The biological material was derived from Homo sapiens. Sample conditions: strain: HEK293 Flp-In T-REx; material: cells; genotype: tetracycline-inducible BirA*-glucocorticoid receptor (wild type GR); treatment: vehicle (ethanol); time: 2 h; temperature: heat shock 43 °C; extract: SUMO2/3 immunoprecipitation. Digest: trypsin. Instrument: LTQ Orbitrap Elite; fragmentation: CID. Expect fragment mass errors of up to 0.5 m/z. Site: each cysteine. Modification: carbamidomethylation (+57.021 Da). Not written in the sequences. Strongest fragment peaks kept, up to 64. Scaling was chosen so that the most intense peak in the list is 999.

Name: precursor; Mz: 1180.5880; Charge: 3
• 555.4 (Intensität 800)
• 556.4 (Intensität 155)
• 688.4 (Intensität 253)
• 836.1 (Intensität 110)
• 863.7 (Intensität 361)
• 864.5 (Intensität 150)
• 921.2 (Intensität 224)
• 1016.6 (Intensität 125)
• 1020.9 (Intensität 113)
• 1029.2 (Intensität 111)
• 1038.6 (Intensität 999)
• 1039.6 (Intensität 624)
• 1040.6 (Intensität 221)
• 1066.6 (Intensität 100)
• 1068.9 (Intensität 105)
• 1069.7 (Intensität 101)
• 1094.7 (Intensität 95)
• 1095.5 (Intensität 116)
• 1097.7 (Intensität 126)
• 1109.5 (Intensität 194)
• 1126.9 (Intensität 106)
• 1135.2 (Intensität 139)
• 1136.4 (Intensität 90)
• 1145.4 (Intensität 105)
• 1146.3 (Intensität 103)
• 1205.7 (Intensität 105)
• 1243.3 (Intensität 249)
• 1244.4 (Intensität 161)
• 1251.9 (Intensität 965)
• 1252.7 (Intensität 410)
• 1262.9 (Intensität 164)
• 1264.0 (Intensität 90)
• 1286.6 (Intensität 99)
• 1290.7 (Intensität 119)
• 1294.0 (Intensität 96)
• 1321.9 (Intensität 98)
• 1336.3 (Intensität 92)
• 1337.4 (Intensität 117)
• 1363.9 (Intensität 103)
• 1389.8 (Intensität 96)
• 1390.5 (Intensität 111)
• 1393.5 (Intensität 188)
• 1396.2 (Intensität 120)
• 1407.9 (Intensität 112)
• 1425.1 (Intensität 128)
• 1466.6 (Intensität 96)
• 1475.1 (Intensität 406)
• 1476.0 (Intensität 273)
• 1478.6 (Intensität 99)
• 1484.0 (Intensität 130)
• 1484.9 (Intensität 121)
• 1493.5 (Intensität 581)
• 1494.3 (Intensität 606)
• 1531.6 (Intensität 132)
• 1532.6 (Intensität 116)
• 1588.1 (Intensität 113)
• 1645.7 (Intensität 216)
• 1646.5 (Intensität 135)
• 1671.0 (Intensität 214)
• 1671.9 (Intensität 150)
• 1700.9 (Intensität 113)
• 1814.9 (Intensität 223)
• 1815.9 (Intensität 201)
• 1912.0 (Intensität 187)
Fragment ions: 555.4 -> y5+ | 1038.6 -> y10+ | 863.7 -> y16++ | 921.2 -> y17++ | 1029.2 -> y19++ | 1262.9 -> y23++ | 1393.5 -> y25++ | 1475.1 -> y26++ | 1531.6 -> y27++ | 1588.1 -> y28++ | 1645.7 -> y29++ | 1135.2 -> y30+++ | 1016.6 -> b8+ | 1814.9 -> b15+ | 1251.9 -> b21++ | 1493.5 -> b26++ | 1389.8 -> y14-NH3+ | 1205.7 -> a10+ | 556.4 -> y5+ isotope | 1039.6 -> y10+ isotope | 1815.9 -> b15+ isotope
Best match: HLDLIYNFGCHLTDDYRPGVDPALSDPVLAR
Confidence: very likely
PTMs: only the fixed ones | Calculated monoisotopic mass: 3538.7303 Da | Error: +3.3 ppm | Intensity explained: 52% | Bond coverage: 12 of 30 | Source protein: Death domain-associated protein 6 (DAXX, Q9UER7) | Taxon: Homo sapiens | Measured neutral mass: 3538.742 Da | Residues whose order the peaks leave open: N7-F8, G9-L12, T13-D14, Y16-D21, P22-D26, P27-R31